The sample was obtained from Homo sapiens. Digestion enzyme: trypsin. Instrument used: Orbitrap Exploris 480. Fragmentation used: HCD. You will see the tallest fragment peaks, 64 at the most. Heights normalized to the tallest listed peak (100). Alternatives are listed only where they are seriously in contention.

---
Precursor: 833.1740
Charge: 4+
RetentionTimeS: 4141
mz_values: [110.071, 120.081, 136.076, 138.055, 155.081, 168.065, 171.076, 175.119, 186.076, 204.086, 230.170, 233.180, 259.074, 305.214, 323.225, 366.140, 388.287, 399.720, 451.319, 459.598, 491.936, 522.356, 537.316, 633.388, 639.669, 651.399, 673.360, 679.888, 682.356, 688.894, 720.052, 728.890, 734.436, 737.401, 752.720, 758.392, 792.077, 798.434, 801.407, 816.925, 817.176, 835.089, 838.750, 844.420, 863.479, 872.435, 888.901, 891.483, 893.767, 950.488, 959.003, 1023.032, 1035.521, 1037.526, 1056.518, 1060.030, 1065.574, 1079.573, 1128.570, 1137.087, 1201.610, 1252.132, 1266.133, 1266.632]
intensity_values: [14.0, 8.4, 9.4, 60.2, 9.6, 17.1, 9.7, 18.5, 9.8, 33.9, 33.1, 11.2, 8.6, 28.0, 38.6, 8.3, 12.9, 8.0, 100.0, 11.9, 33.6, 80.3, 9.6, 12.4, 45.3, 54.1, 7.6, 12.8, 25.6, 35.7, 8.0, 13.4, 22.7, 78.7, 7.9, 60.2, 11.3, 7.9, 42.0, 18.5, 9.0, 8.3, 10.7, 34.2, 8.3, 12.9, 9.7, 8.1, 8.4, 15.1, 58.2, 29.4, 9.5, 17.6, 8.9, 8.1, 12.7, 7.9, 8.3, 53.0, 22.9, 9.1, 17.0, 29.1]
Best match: [TMTpro]-LRQLEEERN[Deamidated]SLQDQLDEEM[Oxidation]EAK[TMTpro] via the M+1 peak (leaning, 80%) / something unlisted (doubtful, 20%)
Assigned peaks:
tag ion 305.214
y4^2+ 399.720
y1 451.319
b9^3+ 491.936
y2 522.356
b6^2+ 537.316
y3-H2O 633.388
b13^3+ 639.669
y3 651.399
b8^2+ 679.888
b14^3+ 682.356
b15^3+ 720.052
b9-NH3^2+ 728.890
y4-CH4SO 734.436
b9^2+ 737.401
b16^3+ 758.392
y4 798.434
b17^3+ 801.407
p-CH4SO^4+ 816.925
p-CH4SO^4+ iso1 817.176
b18^3+ 844.420
y5-CH4SO 863.479
b13-NH3^2+ 950.488
b13^2+ 959.003
b14^2+ 1023.032
y6 1056.518
b15^2+ 1079.573
b16-NH3^2+ 1128.570
b16^2+ 1137.087
b17^2+ 1201.610
b18^2+ 1266.133
b18^2+ iso1 1266.632